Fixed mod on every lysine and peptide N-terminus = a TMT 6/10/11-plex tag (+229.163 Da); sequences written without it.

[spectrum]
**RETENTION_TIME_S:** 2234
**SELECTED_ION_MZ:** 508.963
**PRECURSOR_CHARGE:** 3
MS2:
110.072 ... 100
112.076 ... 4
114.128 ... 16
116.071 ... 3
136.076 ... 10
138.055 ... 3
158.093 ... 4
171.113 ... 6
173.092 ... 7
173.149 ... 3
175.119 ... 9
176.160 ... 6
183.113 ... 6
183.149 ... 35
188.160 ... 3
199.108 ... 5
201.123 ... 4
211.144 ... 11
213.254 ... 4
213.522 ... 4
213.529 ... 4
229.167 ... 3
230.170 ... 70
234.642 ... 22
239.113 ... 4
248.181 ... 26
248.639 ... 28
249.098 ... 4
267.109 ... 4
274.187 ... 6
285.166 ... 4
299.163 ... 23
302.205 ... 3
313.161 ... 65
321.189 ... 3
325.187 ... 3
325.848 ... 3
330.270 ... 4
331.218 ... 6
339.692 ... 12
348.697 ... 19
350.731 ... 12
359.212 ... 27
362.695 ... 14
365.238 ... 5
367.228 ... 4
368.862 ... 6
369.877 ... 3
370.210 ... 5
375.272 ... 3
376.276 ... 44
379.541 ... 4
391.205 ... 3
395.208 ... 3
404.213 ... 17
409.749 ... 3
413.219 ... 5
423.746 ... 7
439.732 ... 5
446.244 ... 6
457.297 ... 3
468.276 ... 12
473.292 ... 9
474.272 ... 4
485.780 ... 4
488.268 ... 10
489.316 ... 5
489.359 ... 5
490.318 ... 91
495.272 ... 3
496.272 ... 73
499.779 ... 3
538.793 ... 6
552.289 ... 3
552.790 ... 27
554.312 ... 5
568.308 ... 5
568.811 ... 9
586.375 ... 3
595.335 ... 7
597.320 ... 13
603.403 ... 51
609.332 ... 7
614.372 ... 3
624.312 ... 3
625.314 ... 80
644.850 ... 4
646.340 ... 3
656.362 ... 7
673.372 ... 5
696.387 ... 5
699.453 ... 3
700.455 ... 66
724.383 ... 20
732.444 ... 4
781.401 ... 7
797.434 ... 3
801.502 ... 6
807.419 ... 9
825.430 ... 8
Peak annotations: 376.276 (y1 +K), 490.318 (y2 +N), 603.403 (y3 +L), 302.205 (y3²⁺), 700.455 (y4 +P), 350.731 (y4²⁺), 801.502 (y5 +T), 359.212 (b1 +E), 496.272 (b2 +H), 248.639 (b2²⁺), 625.314 (b3 +E), 313.161 (b3²⁺), 724.383 (b4 +V), 362.695 (b4²⁺), 825.430 (b5 +T), 413.219 (b5²⁺), 473.292 (y2-NH3), 586.375 (y3-NH3), 807.419 (b5-H2O), 404.213 (b5-H2O²⁺), 331.218 (a1), 468.276 (a2), 597.320 (a3), 696.387 (a4), 797.434 (a5), 171.113 (internal TP-CO), 183.113 (internal VT-H2O), 183.149 (internal PL-CO), 199.108 (internal TP), 201.123 (internal VT), 211.144 (internal PL), 239.113 (internal HE-CO), 249.098 (internal HE-H2O), 267.109 (internal HE), 325.187 (internal PLN), 110.072 (immonium H), 230.170 (cleaved tag)
Hits:
1. EHEVTPLNK - 0.99
Protein match: Fibronectin type III and SPRY domain containing 2 (FSD2, F6X2R5) | Protein positions: 202-210 | Species: Equus caballus | Neutral mass: 1523.867 Da

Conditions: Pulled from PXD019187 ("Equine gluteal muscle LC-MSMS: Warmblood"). Sample species: Equus caballus. Sample details: strain: Warmblood; material: gluteus medius muscle; mixed groups: myofibrillar myopathy and control horses in one TMT10 set; extract: RIPA buffer protein extract, tryptic peptides. The proteins underwent trypsin digestion. The peptides were measured on Q Exactive HF.